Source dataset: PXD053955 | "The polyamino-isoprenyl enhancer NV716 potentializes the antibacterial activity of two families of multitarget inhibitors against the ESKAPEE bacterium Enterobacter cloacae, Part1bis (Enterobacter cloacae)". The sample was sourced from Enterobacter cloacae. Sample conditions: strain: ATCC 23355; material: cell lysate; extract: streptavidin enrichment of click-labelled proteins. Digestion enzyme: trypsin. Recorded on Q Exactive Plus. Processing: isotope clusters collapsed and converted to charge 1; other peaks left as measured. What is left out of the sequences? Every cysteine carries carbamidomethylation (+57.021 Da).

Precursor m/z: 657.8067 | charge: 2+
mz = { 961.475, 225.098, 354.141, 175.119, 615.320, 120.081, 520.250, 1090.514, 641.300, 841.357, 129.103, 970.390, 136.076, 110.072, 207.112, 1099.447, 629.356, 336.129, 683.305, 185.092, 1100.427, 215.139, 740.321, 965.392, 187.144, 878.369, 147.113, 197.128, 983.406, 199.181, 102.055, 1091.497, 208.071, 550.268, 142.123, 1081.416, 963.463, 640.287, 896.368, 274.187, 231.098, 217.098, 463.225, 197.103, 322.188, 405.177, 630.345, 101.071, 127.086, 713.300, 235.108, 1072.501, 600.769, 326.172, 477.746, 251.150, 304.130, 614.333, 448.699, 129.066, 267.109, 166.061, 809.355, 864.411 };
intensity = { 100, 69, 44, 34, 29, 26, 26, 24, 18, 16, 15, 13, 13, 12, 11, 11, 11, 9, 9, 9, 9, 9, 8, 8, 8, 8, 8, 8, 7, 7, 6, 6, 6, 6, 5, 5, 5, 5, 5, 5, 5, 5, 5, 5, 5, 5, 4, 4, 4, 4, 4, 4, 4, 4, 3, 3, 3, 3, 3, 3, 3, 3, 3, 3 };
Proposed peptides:
1. SHEPFNEAEVR (confidence 99%)
PTMs: none | Monoisotopic mass: 1313.6000 Da | Precursor mass error: -0.9 ppm | Cleavages seen: 6 of 10 | Taxon: Enterobacter cloacae | Measured neutral mass: 1313.599 Da | Order not fixed by the main ion series: S1-H2, F5-E7, A8-E9
Peak identities: 175.119 y1; 274.187 y2; 864.411 y7; 961.475 y8; 1090.514 y9; 225.098 b2; 354.141 b3; 841.357 b7; 1072.501 y9-H2O; 336.129 b3-H2O; 197.103 a2; 267.109 HE internal; 102.055 E immonium; 110.072 H immonium; 120.081 F immonium